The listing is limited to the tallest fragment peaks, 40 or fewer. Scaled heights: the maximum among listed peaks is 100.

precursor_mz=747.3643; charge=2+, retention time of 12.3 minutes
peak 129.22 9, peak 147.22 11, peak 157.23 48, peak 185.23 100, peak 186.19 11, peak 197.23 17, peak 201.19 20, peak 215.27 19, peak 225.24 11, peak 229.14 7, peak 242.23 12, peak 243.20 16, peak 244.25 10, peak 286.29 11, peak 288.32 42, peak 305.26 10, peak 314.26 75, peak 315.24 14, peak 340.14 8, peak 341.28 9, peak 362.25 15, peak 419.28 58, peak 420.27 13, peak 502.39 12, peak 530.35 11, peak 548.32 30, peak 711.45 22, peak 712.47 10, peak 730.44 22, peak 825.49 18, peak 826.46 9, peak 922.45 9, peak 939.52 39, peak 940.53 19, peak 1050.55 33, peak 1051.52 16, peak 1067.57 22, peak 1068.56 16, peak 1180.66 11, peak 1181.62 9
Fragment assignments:
- b2, 185.23
- b3, 314.26
- y5, 419.28
- a2, 157.23
- y9, 939.52
- y10-NH3, 1050.55
- y6, 548.32
- y7, 711.45
- y10, 1067.57
- y9 13C, 940.53
- y8, 825.49
- y10 13C, 1068.56
- y10-NH3 13C, 1051.52
- y4, 362.25
- y5 13C, 420.27
- y11, 1180.66
- y1, 147.22
- a3, 286.29
- y6-H2O, 530.35
- y7 13C, 712.47
- y3, 305.26
- y11 13C, 1181.62
- y1-H2O, 129.22
- y8 13C, 826.46
- y9-NH3, 922.45
First choice: IAEIQNNYEGGGTK, 99%
Modified residues: none
Error: -1.2 ppm
Backbone bonds with an ion: 11 of 13
From protein: Protein sly1 homolog (410849, A0A7M7H2G3)
Observed mass: 1492.714 Da
Order not fixed by the main ion series: I1-A2, G12-T13

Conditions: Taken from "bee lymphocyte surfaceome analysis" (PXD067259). Material from Apis mellifera was analysed. The sample: material: hemocytes; extract: cell-surface tryptic shaving peptides. Proteins were digested with trypsin. The mass spectrometer used was Orbitrap Exploris 240, with HCD as the fragmentation method. Expect fragment mass errors of up to 0.5 m/z.